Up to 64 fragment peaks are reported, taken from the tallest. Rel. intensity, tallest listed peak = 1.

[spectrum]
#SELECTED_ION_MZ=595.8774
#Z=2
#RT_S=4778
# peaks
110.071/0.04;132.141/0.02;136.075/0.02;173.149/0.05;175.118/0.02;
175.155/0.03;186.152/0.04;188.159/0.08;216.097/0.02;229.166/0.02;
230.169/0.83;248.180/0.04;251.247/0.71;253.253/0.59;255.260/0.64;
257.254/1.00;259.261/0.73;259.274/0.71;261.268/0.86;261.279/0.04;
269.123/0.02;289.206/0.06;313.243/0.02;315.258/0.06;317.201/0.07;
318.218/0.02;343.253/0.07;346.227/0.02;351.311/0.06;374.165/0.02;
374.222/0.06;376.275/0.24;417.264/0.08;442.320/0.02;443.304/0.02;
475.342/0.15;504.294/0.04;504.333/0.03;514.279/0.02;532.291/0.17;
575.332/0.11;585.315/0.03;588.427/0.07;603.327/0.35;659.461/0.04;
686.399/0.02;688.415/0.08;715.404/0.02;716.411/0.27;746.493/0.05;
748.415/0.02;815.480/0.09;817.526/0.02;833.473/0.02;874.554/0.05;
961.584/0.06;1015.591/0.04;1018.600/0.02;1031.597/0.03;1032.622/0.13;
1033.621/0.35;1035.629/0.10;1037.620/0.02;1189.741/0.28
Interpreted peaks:
  230.169 intact tag
  289.206 a1+
  317.201 b1+
  346.227 a2+
  374.222 b2+
  376.275 y1+
  417.264 a3+
  475.342 y2+
  504.294 a4+
  514.279 b4-H2O+
  532.291 b4+
  575.332 a5+
  585.315 b5-H2O+
  588.427 y3+
  603.327 b5+
  659.461 y4+
  688.415 a6+
  716.411 b6+
  746.493 y5+
  815.480 b7+
  817.526 y6+
  874.554 y7+
Candidates, best first:
1) [TMT6plex]-SGASAIVK[TMT6plex], probability 99%
Molecular formula: C47[13C]8H97N11[15N]2O15
Precursor error: -2.8 ppm
Intensity explained: 29%
Bond coverage: 7 of 7
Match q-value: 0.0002
Source protein: Transforming growth factor-beta-induced protein (MGAL_10B071309, A0A8B6C1U1)
Taxon: Mytilus galloprovincialis
Residues the ladder does not order: none

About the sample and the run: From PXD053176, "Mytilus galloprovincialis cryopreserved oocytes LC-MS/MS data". Sample species: Mytilus galloprovincialis. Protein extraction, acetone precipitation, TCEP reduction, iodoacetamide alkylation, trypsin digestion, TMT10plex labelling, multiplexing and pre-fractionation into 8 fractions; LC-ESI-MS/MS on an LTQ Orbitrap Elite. The sample: material: oocytes; multiplexed conditions: seawater control, DMSO 1.5 M, ethylene glycol 1.5 M, each cryoprotectant with flash freezing or monitored slow freezing; fraction: 5. The proteins underwent trypsin digestion. Data acquired on LTQ Orbitrap Elite.